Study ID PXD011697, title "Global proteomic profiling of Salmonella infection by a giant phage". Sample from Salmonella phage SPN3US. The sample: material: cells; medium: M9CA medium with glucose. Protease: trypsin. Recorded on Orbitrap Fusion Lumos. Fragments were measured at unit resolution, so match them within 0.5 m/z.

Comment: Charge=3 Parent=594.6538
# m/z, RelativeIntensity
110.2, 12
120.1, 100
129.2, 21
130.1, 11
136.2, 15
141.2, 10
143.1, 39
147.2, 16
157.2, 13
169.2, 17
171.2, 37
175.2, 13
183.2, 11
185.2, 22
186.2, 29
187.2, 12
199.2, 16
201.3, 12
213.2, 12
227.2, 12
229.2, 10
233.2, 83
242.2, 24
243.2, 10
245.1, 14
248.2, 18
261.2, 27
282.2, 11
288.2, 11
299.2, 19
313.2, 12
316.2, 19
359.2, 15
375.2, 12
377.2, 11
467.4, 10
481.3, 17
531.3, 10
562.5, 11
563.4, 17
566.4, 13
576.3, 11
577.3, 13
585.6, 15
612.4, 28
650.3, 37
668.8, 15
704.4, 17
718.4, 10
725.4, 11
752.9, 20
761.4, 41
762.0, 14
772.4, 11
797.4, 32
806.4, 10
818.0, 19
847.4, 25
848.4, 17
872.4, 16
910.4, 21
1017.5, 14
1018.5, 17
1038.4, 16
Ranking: {"FLNALK[Carbamidomethyl]QLFSGEETK": "probable"}
Modified residues: carbamidomethylation on K6
Precursor mass error: +2.0 ppm
Order not shown by the fragments: G11-E12
Peak identities: imm F = 120.1; y1-H2O = 129.2; y1 = 147.2; a2 = 233.2; y2 = 248.2; b2 = 261.2; y5^2 = 282.2; y3-H2O = 359.2; b3 = 375.2; y3 = 377.2; y5 = 563.4; y10^2 = 612.4; y6 = 650.3; y11^2 = 668.8; y12^2 = 704.4; y13^2 = 761.4; y7 = 797.4; y14^2 = 818.0; y8 = 910.4; y9 = 1038.4